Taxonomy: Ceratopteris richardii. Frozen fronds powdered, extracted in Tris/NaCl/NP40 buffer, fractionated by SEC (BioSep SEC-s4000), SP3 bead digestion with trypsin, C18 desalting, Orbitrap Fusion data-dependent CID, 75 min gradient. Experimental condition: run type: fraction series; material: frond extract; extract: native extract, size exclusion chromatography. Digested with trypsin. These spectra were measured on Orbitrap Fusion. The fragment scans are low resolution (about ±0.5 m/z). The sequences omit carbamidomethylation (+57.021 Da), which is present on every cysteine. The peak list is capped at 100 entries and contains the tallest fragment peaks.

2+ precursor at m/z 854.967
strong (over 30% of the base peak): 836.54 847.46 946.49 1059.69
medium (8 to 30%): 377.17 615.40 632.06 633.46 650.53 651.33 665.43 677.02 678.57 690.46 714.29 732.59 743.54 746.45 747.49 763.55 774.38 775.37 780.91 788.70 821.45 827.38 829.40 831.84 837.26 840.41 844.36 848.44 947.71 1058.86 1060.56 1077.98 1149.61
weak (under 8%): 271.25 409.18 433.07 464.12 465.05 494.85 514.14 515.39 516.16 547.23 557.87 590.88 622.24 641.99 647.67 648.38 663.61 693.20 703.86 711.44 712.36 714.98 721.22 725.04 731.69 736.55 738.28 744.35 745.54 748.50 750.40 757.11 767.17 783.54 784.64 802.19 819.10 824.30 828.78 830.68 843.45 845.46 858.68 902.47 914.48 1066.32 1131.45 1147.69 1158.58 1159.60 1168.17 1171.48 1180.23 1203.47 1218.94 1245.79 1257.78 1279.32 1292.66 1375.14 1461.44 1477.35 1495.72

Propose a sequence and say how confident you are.
NVYSSVLVPVGYNLGK - near certain, 99%

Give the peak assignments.
377.17  b3
464.12  b4
633.46  b6-NH3 or y6-H2O
650.53  b6
651.33  y6
745.54  b7-H2O
746.45  b7-NH3
750.40  y7
763.55  b7
844.36  b8-H2O
847.46  y8
848.44  y8 isotope
946.49  y9
1058.86  b10
1059.69  y10
1060.56  y10 isotope
1158.58  y11
1245.79  y12
1495.72  y14